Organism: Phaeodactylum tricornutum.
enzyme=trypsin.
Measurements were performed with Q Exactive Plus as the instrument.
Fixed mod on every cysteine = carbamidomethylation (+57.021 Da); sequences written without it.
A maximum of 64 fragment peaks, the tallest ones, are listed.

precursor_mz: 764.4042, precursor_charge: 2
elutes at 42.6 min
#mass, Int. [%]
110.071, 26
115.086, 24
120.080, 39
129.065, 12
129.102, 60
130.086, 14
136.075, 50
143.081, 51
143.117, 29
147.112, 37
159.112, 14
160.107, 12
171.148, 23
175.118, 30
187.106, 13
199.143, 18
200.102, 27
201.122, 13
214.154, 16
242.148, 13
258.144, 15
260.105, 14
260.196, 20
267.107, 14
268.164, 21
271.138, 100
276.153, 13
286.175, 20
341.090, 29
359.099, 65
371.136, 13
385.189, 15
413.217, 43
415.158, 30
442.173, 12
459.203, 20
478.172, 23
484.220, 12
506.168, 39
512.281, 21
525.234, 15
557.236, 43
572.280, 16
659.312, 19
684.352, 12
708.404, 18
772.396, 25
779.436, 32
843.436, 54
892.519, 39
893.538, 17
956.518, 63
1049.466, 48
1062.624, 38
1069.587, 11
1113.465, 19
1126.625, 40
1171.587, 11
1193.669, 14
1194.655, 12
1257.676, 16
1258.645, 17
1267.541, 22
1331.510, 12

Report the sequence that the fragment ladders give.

In neutral form, the 2+ precursor at m/z 764.4042 has a mass of 1526.794 Da.

y series, reading in from the C-terminus, initial value water plus a proton (19.018):
y1 147.112: +128.094 = K
y2 276.153: +129.041 = E
y3 413.217: +137.064 = H
y4 512.281: +99.064 = V
y5 659.312: +147.031 = M(+15.99)
y6 772.396: +113.084 = L/I
y7 843.436: +71.040 = A
y8 956.518: +113.082 = L/I
y9 1069.587: +113.069 = L/I
y10 1126.625: +57.038 = G
y11 1257.676: +131.051 = M
Interval from the last y ion to the full peptide (MH+): 270.13 = a gap that could be N + R

Take a proton (1.007) as the start and read the b series from the N-terminus:
b2 143.081: +142.074 = a gap consistent with A + A
b3 271.138: +128.057 = Q
b5 459.203: +188.065 = a gap that could be G + M, or S + T
b6 572.280: +113.077 = L/I

That gives {142.074}QMGLLALM[Oxidation]VHEK; these steps do not settle the rest. Leu and Ile weigh the same, so both are written L.

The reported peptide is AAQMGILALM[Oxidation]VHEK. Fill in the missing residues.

142.074 = AA (calculated 142.074)
Peptide mass: 1526.795 Da (calculated).

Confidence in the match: very strong, 99%
Matched peaks: 110.071 -> H immonium, 115.086 -> a2, 129.102 -> y1-H2O, 130.086 -> y1-NH3, 143.081 -> b2, 147.112 -> y1, 258.144 -> y2-H2O, 271.138 -> b3, 276.153 -> y2, 413.217 -> y3, 442.173 -> b5-NH3, 459.203 -> b5, 512.281 -> y4, 572.280 -> b6, 659.312 -> y5, 684.352 -> y12-H2O 2+, 708.404 -> y6-CH4SO, 772.396 -> y6, 779.436 -> y7-CH4SO, 843.436 -> y7, 892.519 -> y8-CH4SO, 956.518 -> y8, 1062.624 -> y10-CH4SO, 1069.587 -> y9, 1126.625 -> y10, 1193.669 -> y11-CH4SO, 1257.676 -> y11